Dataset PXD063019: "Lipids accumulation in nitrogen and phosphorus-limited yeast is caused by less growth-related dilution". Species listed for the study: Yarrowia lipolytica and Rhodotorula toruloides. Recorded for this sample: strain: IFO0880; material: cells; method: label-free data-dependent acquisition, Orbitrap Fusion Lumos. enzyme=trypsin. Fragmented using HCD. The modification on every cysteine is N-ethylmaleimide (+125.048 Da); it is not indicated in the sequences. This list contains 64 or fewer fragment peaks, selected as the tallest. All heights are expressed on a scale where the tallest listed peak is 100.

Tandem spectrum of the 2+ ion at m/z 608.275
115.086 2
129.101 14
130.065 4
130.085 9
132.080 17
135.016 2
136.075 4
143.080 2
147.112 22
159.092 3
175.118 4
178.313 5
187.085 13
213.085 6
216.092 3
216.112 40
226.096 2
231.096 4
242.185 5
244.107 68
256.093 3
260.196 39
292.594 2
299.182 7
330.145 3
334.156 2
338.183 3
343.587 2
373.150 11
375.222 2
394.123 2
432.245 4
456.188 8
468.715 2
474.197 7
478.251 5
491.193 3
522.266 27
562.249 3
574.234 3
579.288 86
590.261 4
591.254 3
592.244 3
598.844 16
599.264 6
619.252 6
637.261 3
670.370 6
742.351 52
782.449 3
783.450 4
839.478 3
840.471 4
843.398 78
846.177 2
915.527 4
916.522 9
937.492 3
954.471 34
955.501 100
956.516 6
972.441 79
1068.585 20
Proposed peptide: GWETYGPSYR [almost certain]
Share of listed intensity explained: 55%; Cleavages seen: 7 of 9; Neutral mass: 1214.535 Da
Annotated peaks:
115.086 2 unassigned
129.101 14 unassigned
130.065 4 unassigned
130.085 9 unassigned
132.080 17 unassigned
135.016 2 unassigned
136.075 4 Imm-Y
143.080 2 unassigned
147.112 22 unassigned
159.092 3 Imm-W
175.118 4 y1
178.313 5 unassigned
187.085 13 unassigned
213.085 6 internal-ET-18
216.092 3 unassigned
216.112 40 a2
226.096 2 b2-18
231.096 4 internal-ET
242.185 5 unassigned
244.107 68 b2
256.093 3 unassigned
260.196 39 unassigned
292.594 2 unassigned
299.182 7 unassigned
330.145 3 unassigned
334.156 2 unassigned
338.183 3 y2
343.587 2 unassigned
373.150 11 b3
375.222 2 unassigned
394.123 2 unassigned
432.245 4 unassigned
456.188 8 b4-18
468.715 2 unassigned
474.197 7 b4
478.251 5 unassigned
491.193 3 unassigned
522.266 27 y4
562.249 3 unassigned
574.234 3 unassigned
579.288 86 y5
590.261 4 unassigned
591.254 3 unassigned
592.244 3 unassigned
598.844 16 unassigned
599.264 6 prec-18(2+)
619.252 6 b5-18
637.261 3 b5
670.370 6 unassigned
742.351 52 y6
782.449 3 unassigned
783.450 4 unassigned
839.478 3 unassigned
840.471 4 unassigned
843.398 78 y7
846.177 2 unassigned
915.527 4 unassigned
916.522 9 unassigned
937.492 3 unassigned
954.471 34 unassigned
955.501 100 unassigned
956.516 6 unassigned
972.441 79 y8
1068.585 20 unassigned